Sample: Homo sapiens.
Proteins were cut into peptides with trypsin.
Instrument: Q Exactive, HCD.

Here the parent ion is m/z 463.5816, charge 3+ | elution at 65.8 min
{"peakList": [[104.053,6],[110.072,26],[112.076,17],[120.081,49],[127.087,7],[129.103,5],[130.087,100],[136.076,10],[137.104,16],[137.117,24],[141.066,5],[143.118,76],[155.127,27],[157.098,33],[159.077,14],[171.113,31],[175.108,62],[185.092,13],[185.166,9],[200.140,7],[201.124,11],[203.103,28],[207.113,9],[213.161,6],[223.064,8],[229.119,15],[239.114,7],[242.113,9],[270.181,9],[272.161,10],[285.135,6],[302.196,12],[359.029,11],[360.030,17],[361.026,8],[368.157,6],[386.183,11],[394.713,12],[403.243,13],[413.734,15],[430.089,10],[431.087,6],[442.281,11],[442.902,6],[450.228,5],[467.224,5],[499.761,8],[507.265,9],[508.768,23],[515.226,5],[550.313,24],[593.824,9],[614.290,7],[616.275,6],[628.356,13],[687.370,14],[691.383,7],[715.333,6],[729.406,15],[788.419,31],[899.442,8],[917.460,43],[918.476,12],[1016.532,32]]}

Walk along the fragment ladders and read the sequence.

The 3+ precursor at m/z 463.5816 corresponds to a neutral mass of 1387.723 Da.

The y series is read from the C-terminus and starts from water plus a proton (19.018):
y1 155.127: +136.109 = K(+8.01)
y2 302.196: +147.069 = F
y3 403.243: +101.047 = T
y4 550.313: +147.070 = F
y5 687.370: +137.057 = H
y6 788.419: +101.049 = T
y7 917.460: +129.041 = E
y8 1016.532: +99.072 = V
Delta mass, final y ion to intact peptide (MH+): 372.20 = a stretch that the mass alone does not identify

These steps get as far as [372.20 Da]VETHFTFK[+8.0142], leaving the gaps open.

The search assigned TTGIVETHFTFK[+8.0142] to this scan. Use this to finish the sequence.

TTGI weighs 372.201, for the gap of 372.20.
The peptide's calculated mass is 1387.723 Da.

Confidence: 0.99
Peak annotations:
110.072	H immonium
120.081	F immonium
137.117	y1-H2O+
141.066	int TG-H2O
143.118	int GI-CO
155.127	y1+
159.077	int TG
171.113	int GI
175.108	a2+
185.092	b2-H2O+
185.166	int IV-CO
201.124	int VE-CO
203.103	b2+
213.161	int IV
229.119	int VE
239.114	int TH
242.113	b3-H2O+
270.181	int GIV
272.161	int TGI
285.135	int HF
302.196	y2+
368.157	int ETH
386.183	int THF
394.713	y6++
403.243	y3+
450.228	y7-H2O++
467.224	int VETH
499.761	y8-H2O++
508.768	y8++
515.226	int ETHF
550.313	y4+
593.824	y10++
687.370	y5+
788.419	y6+
899.442	y7-H2O+
917.460	y7+
1016.532	y8+